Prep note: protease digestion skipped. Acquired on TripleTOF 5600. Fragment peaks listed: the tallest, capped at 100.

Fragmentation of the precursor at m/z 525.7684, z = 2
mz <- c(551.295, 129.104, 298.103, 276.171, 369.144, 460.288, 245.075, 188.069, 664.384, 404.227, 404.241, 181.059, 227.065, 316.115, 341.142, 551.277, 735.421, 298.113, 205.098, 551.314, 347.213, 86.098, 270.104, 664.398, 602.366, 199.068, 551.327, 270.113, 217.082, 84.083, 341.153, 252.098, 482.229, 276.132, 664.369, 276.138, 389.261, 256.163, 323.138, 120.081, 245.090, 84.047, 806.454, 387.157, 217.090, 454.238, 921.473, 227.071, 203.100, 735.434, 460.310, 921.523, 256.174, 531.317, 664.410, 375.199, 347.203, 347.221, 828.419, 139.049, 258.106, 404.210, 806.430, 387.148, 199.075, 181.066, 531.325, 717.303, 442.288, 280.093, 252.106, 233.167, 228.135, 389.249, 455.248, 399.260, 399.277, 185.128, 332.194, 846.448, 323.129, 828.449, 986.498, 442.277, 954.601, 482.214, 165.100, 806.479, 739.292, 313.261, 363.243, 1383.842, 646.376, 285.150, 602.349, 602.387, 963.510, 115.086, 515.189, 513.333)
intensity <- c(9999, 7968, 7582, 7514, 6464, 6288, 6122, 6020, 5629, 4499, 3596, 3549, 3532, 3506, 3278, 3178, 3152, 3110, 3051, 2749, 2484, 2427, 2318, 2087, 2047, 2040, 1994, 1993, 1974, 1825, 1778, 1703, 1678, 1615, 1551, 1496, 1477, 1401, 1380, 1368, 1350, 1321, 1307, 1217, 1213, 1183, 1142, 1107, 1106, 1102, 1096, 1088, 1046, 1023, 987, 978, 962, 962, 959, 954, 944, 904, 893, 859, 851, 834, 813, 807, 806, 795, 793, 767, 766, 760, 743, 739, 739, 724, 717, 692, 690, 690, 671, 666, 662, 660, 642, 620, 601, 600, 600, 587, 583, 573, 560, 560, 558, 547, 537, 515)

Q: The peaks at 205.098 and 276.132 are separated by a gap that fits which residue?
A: A gap of 71.034 fits alanine (A), residue mass 71.037.

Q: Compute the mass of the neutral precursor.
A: 1049.522 Da, i.e. (m/z − 1.00728) × 2.

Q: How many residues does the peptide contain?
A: Residue count: 9.

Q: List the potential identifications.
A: EDAALFKAW
Assignment confidence: high, 99%

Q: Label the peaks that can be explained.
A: y(4) (551.30), b(3)-H2O (298.10), b(4)-H2O (369.14), int ALFK (460.29), b(2) (245.08), y(5) (664.38), y(3) (404.23), b(2)-H2O (227.07), b(3) (316.12), y(6) (735.42), y(1) (205.10), Imm-L/I (86.10), a(2) (217.08), b(5)-H2O (482.23), y(2) (276.13), int AAL (256.16), Imm-F (120.08), y(7) (806.45), y(8) (921.47), b(8)-H2O (828.42), int DAA (258.11), b(4) (387.15), int ALF (332.19), b(8) (846.45)

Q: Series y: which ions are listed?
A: y1, y2, y3, y4, y5, y6, y7 and y8.

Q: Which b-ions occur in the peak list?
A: b2, b3, b4 and b8.

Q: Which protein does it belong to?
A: Interferon regulatory factor 4 (IRF4, Q15306), residues 66 to 74.